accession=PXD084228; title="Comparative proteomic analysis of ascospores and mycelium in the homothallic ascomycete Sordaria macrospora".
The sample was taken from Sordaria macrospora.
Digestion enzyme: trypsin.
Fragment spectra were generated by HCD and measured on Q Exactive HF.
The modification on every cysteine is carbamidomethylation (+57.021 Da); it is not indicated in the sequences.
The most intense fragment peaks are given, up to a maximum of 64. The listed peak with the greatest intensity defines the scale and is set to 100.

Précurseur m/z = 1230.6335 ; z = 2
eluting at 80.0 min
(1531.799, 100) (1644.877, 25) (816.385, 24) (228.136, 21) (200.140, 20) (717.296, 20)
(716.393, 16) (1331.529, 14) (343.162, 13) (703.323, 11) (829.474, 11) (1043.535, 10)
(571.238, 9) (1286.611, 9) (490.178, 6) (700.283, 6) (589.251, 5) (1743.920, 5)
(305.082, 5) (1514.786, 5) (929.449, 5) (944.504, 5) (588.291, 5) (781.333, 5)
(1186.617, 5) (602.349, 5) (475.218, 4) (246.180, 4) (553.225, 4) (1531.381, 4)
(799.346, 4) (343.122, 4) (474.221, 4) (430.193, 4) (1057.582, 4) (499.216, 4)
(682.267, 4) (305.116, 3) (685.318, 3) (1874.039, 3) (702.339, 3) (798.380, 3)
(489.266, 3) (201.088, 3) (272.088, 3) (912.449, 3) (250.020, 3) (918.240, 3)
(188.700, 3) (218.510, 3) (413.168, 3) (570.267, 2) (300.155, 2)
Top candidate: NIDSSAEVIPTFEIDLNLAGDVK - 99%
Formula: C108H174N26O39; Calculated monoisotopic mass: 2459.2431 Da; Precursor mass error: +3.8 ppm; Cleavages seen: 14 of 22; Protein's organism: Sordaria macrospora; Residues whose order the peaks leave open: N1-I2, S5-E7, P10-F12, A19-D21, V22-K23
Marked peaks: a2 = 200.140, internal AE = 201.088, b2 = 228.136, y2 = 246.180, internal AEV = 300.155, b3 = 343.162, b4-NH3 = 413.168, b4 = 430.193, internal PTFE = 475.218, y5 = 489.266, b5-H2O = 499.216, b6-NH3 = 571.238, y6 = 602.349, b7-NH3 = 700.283, y7 = 716.393, b7 = 717.296, b8-NH3 = 799.346, b8 = 816.385, y8 = 829.474, b9 = 929.449, y9 = 944.504, y10 = 1057.582, y11 = 1186.617, y14-NH3 = 1514.786, y14 = 1531.799, y15 = 1644.877, y16 = 1743.920